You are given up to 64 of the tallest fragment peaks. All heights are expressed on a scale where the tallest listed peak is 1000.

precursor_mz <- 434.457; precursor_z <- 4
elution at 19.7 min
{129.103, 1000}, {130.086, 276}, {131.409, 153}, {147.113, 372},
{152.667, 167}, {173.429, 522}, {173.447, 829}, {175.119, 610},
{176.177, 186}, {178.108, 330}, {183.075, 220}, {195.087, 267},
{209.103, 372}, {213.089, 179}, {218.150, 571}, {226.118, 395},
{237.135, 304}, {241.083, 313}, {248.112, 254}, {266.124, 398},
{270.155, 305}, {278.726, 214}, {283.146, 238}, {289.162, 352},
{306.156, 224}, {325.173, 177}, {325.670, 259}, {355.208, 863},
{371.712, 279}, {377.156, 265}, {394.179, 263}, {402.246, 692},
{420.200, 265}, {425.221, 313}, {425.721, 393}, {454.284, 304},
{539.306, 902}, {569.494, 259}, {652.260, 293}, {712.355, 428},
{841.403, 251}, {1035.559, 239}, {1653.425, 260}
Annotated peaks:
147.113	y1 +K
218.150	y2 +A
355.208	y3 +H
178.108	y3++
454.284	y4 +V
712.355	y6 +EE
841.403	y7 +E
266.124	b3 +AGH
394.179	b4 +Q
652.260	b6 +EE
129.103	y1-H2O
130.086	y1-NH3
248.112	b3-H2O
377.156	b4-NH3
Match: AGHQEENKEEEVHAK
Estimated probability: 99%
Not ruled out: none in contention
PTMs: none
Molecular formula: C71H111N23O28
Matched intensity: 37%
Organism: Mus musculus
Precursor neutral mass: 1733.799 Da
Order taken from the database: A1-H3, N7-K8

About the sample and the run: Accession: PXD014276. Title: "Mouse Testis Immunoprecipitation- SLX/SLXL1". Species sampled: Mus musculus. Sample details: material: testis lysate; treatment: SLX/SLXL1 antibody immunoprecipitation. Peptides were produced with trypsin as the protease. Fragmentation was done with HCD.